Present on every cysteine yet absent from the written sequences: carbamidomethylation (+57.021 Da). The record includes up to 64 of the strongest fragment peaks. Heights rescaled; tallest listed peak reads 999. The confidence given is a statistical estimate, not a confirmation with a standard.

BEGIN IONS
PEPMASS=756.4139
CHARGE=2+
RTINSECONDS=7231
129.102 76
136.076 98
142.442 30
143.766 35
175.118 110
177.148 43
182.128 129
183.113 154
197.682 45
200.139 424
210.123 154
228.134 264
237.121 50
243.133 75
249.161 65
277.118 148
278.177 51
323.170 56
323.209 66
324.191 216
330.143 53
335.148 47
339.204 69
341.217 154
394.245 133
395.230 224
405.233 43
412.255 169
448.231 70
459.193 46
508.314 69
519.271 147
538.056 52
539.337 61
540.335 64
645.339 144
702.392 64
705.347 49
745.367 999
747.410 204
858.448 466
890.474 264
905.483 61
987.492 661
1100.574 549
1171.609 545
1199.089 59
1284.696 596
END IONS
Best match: QVLALELPEALCR
Posterior probability: 99%
Modifications: only the fixed ones; Elemental formula: C66H114N18O20S; Calculated mass: 1510.8177 Da; Precursor error: -3.0 ppm; Intensity explained: 76%; Bond coverage: 10 of 12; Source protein: Peptide deformylase, mitochondrial (PDF, Q9HBH1); Protein's organism: Homo sapiens
Assigned peaks: 175.118 (y1) | 200.139 (a2) | 210.123 (b2-H2O) | 228.134 (b2) | 243.133 (LE internal) | 323.209 (b3-H2O) | 324.191 (b3-NH3) | 335.148 (y2) | 341.217 (b3) | 394.245 (b4-H2O) | 395.230 (b4-NH3) | 412.255 (b4) | 448.231 (y3) | 508.314 (b5-NH3) | 519.271 (y4) | 745.367 (y6) | 747.410 (prec-H2O++) | 858.448 (y7) | 987.492 (y8) | 1100.574 (y9) | 1171.609 (y10) | 1284.696 (y11)

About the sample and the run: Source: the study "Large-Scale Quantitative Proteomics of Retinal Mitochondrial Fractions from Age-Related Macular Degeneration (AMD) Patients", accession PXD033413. Taxon: Homo sapiens. Recorded for this sample: material: retinal pigment epithelium, organelle-enriched fraction; clinical group: no AMD (Minnesota Grading System stage 1). Cleavage enzyme: trypsin. Spectra from Orbitrap Fusion Lumos.